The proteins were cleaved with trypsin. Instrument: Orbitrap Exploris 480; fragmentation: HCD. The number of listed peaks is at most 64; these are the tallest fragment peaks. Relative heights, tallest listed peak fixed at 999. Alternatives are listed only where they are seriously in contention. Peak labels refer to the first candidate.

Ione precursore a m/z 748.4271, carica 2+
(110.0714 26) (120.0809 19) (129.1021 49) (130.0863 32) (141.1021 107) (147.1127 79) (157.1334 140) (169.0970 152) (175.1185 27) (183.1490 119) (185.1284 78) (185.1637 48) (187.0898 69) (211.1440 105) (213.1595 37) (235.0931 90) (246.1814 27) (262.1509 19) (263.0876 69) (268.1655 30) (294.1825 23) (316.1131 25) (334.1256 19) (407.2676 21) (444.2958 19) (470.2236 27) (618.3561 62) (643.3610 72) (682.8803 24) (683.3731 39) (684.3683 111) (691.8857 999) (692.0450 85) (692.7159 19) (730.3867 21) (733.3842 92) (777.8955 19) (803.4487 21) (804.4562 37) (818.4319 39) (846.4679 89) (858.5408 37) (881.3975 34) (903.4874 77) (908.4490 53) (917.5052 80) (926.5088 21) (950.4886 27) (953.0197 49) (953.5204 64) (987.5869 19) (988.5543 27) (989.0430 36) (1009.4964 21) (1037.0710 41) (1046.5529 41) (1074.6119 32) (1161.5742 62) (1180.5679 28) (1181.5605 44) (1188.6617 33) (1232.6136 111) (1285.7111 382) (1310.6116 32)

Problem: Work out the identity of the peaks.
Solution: 175.1185 y1 | 444.2958 y4 | 858.5408 y8 | 987.5869 y9 | 1074.6119 y10 | 1188.6617 y11 | 1285.7111 y12 | 643.3610 y12²⁺ | 691.8857 y13²⁺ | 211.1440 b2 | 682.8803 y13-H2O²⁺ | 683.3731 y13-NH3²⁺ | 183.1490 a2 | 185.1637 LV-CO internal | 213.1595 LV internal

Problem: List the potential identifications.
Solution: IPPNSETTLVLVGR (99%)
Probable second peptide in the scan: MMADEALDSGLVSR, charge 2, m/z 747.85; its peaks: 262.1509 y2 | 263.0876 b2 | 334.1256 b3 | 618.3561 y6 | 733.3842 y7 | 846.4679 y8 | 917.5052 y9 | 1046.5529 y10 | 1161.5742 y11 | 1232.6136 y12